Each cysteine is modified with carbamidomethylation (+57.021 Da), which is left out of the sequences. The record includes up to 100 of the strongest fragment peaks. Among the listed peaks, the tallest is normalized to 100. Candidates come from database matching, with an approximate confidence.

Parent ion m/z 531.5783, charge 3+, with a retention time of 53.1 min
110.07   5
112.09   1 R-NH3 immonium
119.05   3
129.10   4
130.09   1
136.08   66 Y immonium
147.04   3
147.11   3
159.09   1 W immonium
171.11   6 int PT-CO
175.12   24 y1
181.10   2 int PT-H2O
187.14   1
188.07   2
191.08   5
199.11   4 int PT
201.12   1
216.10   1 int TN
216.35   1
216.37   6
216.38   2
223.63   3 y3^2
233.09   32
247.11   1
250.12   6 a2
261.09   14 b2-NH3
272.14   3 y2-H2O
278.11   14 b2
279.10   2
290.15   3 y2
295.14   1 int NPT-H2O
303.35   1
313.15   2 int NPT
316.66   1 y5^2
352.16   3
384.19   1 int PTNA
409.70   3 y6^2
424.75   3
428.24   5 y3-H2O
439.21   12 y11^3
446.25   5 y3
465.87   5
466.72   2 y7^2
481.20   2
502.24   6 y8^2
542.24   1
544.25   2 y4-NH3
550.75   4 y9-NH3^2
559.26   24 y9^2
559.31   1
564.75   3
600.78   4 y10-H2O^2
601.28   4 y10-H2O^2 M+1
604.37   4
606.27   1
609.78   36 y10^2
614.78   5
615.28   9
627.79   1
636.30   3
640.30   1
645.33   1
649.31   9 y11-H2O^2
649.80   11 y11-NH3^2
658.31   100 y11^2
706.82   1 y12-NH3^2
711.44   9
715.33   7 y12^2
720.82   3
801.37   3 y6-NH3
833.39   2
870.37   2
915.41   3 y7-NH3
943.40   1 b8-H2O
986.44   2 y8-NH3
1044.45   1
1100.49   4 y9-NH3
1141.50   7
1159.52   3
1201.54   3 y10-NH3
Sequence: YNPTNANWADRDR (99%)
PTMs: none
Theoretical neutral mass: 1591.7128 Da
Precursor neutral mass: 1591.713 Da
Residues the ladder does not order: A9-D10

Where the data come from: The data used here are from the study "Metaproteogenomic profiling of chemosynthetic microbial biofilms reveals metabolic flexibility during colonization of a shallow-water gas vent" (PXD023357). Recorded for this sample: organism: microbial mat metagenome (Epsilon- and Gammaproteobacteria); material: filamentous microbial biofilm; setting: shallow-water marine gas vent, about 3 m depth; extract: total protein, Laemmli buffer and urea, in-gel trypsin digest; method: label-free nanoLC-MS/MS, C18, Q Exactive HF, data-dependent acquisition. Peptides were produced with trypsin as the protease.